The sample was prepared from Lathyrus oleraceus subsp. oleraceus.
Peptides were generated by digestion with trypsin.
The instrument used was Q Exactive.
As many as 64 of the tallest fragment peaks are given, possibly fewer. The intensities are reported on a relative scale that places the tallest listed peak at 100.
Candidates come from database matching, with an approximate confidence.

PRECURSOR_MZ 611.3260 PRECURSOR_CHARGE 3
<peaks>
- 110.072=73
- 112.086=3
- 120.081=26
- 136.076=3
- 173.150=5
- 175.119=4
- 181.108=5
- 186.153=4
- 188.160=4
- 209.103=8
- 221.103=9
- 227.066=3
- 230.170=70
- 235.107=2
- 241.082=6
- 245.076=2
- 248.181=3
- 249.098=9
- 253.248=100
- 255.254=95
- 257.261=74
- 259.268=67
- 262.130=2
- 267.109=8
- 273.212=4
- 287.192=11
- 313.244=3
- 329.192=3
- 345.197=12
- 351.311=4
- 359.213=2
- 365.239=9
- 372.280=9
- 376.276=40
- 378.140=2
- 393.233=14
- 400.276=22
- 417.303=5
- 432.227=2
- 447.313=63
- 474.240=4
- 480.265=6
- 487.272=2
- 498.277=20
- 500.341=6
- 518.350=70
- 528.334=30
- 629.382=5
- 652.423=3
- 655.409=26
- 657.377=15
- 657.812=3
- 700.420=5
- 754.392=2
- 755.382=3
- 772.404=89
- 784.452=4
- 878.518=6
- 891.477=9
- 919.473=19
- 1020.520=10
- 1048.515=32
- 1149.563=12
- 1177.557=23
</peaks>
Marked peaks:
mz,ion
110.072,imm(H)
120.081,imm(F)
181.108,internal HA-CO
209.103,internal HA
227.066,internal ED-H2O
230.170,tag ion
245.076,internal ED
249.098,internal EH-H2O
267.109,internal EH
287.192,b1
372.280,a2
376.276,y1
400.276,b2
447.313,y2
500.341,a3
518.350,y3
528.334,b3
629.382,a4
655.409,y4
657.377,b4
657.812,b9++
754.392,b5-H2O
755.382,b5-NH3
772.404,b5
784.452,y5
891.477,a6
919.473,b6
1020.520,a7
1048.515,b7
1149.563,a8
1177.557,b8
Top candidate: (tmt)-GLQEDFEEHAAK(tmt) 0.99
Chemical formula: C75[13C]8H128N18[15N]2O26 | Precursor mass error: +2.4 ppm | Matched intensity: 59% | Cleavages seen: 11 of 11 | Source protein: ACB domain-containing protein (KIW84_024132, A0A9D4YET4) | Residues: 38-49 | Taxon: Pisum sativum | Observed mass: 1830.956 Da | Termini: one end was not made by the enzyme